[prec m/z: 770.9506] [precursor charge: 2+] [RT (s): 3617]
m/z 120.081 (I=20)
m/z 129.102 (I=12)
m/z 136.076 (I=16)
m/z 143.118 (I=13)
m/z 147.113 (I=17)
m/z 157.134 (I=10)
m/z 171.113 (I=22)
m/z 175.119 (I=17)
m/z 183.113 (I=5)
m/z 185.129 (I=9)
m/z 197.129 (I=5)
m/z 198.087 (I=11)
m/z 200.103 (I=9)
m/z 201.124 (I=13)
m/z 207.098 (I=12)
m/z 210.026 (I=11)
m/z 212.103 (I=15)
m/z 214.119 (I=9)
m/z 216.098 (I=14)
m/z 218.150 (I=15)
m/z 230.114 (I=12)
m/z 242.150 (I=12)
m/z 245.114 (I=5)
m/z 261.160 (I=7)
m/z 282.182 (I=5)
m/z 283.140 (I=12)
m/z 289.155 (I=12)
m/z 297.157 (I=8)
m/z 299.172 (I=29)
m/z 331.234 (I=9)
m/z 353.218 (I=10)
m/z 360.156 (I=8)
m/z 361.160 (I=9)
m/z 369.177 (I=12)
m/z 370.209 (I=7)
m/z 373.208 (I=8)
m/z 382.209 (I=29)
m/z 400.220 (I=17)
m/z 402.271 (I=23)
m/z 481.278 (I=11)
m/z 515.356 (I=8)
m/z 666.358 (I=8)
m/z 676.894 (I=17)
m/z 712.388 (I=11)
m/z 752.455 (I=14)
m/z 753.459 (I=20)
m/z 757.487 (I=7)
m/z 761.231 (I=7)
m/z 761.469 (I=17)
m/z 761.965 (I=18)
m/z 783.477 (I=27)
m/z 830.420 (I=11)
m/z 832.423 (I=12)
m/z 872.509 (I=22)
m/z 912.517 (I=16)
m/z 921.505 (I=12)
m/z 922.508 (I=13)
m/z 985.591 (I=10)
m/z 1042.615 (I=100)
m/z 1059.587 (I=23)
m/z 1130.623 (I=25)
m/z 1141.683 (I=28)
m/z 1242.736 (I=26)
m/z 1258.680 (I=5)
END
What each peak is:
- y1 +K, 147.113
- y2 +A, 218.150
- y3 +L, 331.234
- y4 +A, 402.271
- y5 +I, 515.356
- y7 +EI, 757.487
- y8 +D, 872.509
- y9 +L, 985.591
- y10 +G, 1042.615
- y11 +V, 1141.683
- y12 +T, 1242.736
- b2 +VA, 171.113
- b3 +Q, 299.172
- b4 +T, 400.220
- y1-H2O, 129.102
- y2-NH3, 201.124
- y13-H2O²⁺, 676.894
- b4-H2O, 382.209
- b5-H2O, 481.278
- a2, 143.118
- internal IA-CO, 157.134
- internal IA, 185.129
- internal AQ, 200.103
- internal QT-H2O, 212.103
- internal QT, 230.114
Peptide call: VAQTVGLDEIIALAK - secure, 99%
Modified residues: none; Chemical formula: C69H121N17O22; Calculated monoisotopic mass: 1539.8872 Da; Intensity explained: 51%; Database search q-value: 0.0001; From protein: Penicillin-binding protein 1B (mrcB, P73218); Observed mass: 1539.887 Da

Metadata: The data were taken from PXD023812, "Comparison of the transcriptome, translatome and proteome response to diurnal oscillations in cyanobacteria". The sample originates from Synechocystis sp. PCC 6803 substr. GT-I. Sample conditions: strain: PCC 6803 substrain GT-I; material: cells; medium: BG-11; setting: turbidostat photobioreactor, artificial day-night light regime, 7% CO2. The peptides result from digestion with trypsin. The instrument in this experiment was Q Exactive HF; ions were fragmented by HCD.